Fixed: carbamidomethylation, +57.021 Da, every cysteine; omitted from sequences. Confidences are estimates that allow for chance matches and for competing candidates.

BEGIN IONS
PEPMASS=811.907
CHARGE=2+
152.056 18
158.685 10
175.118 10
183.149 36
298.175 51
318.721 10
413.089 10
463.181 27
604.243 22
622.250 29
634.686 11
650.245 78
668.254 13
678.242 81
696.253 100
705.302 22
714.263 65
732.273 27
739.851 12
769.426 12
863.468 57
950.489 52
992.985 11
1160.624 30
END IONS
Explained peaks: 863.468 y8+, 950.489 y9+, 298.175 internal PIS, 1160.624 y11+, 463.181 b4+
Peptide: (-17.03)-QSYTPISPFVSTANK (low)

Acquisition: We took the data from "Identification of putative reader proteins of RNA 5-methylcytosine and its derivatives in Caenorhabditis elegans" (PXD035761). This sample is of Caenorhabditis elegans origin. Recorded for this sample: material: whole worm lysate, RNA bait pulldown; time: gravid adult; medium: NGM plates with E. coli HB101. The peptides result from digestion with trypsin. The data come from Q Exactive. The peak lists were processed by MaxQuant, which moves fragments of known charge to their 1+ m/z.